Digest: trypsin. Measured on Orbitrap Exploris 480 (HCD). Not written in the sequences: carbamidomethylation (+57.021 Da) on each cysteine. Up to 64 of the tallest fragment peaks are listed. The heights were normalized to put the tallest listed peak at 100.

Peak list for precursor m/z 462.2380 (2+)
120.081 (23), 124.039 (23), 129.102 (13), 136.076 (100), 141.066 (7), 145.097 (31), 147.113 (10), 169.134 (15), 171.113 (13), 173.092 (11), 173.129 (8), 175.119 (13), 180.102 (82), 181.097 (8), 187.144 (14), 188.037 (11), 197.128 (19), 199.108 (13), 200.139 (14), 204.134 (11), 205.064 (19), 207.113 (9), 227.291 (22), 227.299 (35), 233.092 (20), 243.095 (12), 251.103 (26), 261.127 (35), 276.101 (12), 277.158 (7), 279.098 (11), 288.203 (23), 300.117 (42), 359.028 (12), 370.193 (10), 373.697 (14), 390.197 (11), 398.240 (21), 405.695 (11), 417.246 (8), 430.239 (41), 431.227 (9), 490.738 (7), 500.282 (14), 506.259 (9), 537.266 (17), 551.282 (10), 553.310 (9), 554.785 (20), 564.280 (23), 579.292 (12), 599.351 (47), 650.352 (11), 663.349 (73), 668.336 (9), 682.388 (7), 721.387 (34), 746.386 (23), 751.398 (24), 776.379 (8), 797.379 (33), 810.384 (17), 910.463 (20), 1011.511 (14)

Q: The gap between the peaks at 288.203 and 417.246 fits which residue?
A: The peaks are 129.043 apart, matching glutamate (E) with residue mass 129.043.

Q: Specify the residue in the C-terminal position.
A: Residue: arginine (R).

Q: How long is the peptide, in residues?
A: A total of 7 residues.

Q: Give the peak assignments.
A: y1+ +R (175.119) | y2+ +I (288.203) | y3+ +E (417.246) | y4+ +M[+15.9949] (564.280) | y5+ +V (663.349) | y6+ +M[+15.9949] (810.384) | y6++ (405.695) | b2+ +LM[+15.9949] (261.127) | y4-CH4SO+ (500.282) | y5-CH4SO+ (599.351) | y6-CH4SO+ (746.386) | y6-CH4SO++ (373.697) | b2-CH4SO+ (197.128) | prec-CH4SO++ (430.239)

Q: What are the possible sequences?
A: LM[+15.9949]VM[+15.9949]EIR, 99%
Likely also present: GM[+15.9949]ALFGEGK [z=2] - y1+ (147.113) | y2+ (204.134) | b2+ (205.064) | b3+ (276.101) | y4+ (390.197) | y5+ (537.266) | y6+ (650.352) | y7+ (721.387)